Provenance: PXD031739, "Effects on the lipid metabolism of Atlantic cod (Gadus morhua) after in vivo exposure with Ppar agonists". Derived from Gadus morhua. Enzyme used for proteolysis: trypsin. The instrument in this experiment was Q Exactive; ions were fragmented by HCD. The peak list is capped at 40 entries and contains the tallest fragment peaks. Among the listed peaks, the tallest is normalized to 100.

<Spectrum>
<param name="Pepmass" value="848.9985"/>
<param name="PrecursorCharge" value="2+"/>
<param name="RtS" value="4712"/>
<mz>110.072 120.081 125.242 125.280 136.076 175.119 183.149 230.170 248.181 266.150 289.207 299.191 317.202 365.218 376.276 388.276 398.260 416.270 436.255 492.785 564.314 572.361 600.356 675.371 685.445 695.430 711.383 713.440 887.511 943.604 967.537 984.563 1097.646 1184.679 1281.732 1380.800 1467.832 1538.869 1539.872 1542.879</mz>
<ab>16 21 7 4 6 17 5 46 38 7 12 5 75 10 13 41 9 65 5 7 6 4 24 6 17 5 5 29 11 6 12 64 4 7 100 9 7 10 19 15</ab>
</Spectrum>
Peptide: (tmt)-SVPSLPPAVAQFVR
How sure: almost certain
Theoretical neutral mass: 1695.9875 Da
Precursor mass error: -3.0 ppm
Share of listed intensity explained: 79%
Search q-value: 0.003
Measured neutral mass: 1695.982 Da
Termini: one end was not made by the enzyme
Stretches of unproven order: P7-V13
Interpreted peaks:
m/z 120.081: immonium F
m/z 175.119: y1
m/z 230.170: whole tag
m/z 266.150: internal PPA
m/z 289.207: a1
m/z 317.202: b1
m/z 365.218: internal PPAV
m/z 388.276: a2
m/z 398.260: b2-H2O
m/z 416.270: b2
m/z 436.255: internal PPAVA
m/z 492.785: y9^2
m/z 564.314: internal PPAVAQ
m/z 572.361: a4
m/z 600.356: b4
m/z 685.445: a5
m/z 695.430: b5-H2O
m/z 713.440: b5
m/z 887.511: y8
m/z 967.537: y9-NH3
m/z 984.563: y9
m/z 1097.646: y10
m/z 1184.679: y11
m/z 1281.732: y12
m/z 1380.800: y13